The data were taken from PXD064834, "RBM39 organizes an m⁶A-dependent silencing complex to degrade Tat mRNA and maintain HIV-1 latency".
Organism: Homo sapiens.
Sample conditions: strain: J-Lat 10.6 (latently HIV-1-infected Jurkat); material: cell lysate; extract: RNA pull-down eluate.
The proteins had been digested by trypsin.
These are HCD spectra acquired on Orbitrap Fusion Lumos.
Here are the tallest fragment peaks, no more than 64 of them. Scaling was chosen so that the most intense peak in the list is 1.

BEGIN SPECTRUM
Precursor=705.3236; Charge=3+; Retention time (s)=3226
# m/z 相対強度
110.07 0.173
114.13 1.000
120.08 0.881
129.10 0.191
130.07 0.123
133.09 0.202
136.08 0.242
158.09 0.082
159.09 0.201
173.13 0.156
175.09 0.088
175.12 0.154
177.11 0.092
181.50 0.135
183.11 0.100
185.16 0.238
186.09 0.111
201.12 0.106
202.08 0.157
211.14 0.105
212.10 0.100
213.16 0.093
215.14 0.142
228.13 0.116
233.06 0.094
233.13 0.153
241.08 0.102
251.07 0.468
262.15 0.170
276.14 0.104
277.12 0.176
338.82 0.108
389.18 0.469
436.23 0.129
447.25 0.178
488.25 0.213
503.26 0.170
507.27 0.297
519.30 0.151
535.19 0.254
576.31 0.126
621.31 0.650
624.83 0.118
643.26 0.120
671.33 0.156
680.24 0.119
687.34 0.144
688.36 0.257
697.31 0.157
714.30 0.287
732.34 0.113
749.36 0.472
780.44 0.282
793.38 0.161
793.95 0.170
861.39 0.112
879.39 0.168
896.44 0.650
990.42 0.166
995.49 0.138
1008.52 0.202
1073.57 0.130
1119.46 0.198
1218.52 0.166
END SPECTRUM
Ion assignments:
y1 175.12
y3 436.23
y4 507.27
y5 621.31
y6 749.36
y7 896.44
y8 995.49
b5 643.26
b6 714.30
b7 861.39
b8 990.42
b9 1119.46
b10 1218.52
y1-NH3 158.09
y6-NH3 732.34
immonium F 120.08
Peptide matches:
* (+27.99)-DKNEQAFEEVFQNANFR [0.45]